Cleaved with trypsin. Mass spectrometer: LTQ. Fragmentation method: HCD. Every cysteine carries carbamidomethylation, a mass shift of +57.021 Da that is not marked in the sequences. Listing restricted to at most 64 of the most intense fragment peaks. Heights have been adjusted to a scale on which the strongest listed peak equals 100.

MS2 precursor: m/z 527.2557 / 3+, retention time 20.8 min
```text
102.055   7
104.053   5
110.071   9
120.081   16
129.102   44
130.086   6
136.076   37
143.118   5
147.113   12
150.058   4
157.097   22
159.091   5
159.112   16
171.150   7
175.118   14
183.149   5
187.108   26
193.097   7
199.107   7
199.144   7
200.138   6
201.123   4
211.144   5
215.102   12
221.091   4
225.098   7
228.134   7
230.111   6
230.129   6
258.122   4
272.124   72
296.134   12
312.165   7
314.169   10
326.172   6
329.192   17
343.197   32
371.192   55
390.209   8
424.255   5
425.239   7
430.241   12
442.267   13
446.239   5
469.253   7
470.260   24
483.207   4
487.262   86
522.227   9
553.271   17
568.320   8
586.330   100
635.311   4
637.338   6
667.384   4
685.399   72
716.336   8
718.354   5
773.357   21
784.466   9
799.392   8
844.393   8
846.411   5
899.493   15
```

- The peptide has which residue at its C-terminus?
  R, arginine.

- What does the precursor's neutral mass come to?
  Taking the proton mass 1.00728 off the m/z and then multiplying by 3 gives 1578.745 Da.

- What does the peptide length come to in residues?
  Residues: 14.

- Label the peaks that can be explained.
  175.118 -> y1 | 390.209 -> y3 | 553.271 -> y4 | 716.336 -> y5 | 773.357 -> y6 | 844.393 -> y7 | 225.098 -> b2 | 296.134 -> b3 | 522.227 -> b5 | 635.311 -> b6 | 718.354 -> b7-18 | 846.411 -> b9-18 | 102.055 -> imm. E | 110.071 -> imm. H | 136.076 -> imm. Y

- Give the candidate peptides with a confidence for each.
  SHAPELTAGYYNTR
Reliability: very high

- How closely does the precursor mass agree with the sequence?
  Computed m/z 527.2548, giving +1.6 ppm error.

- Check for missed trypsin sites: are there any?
  Zero.

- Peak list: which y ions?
  y1, y3, y4, y5, y6 and y7.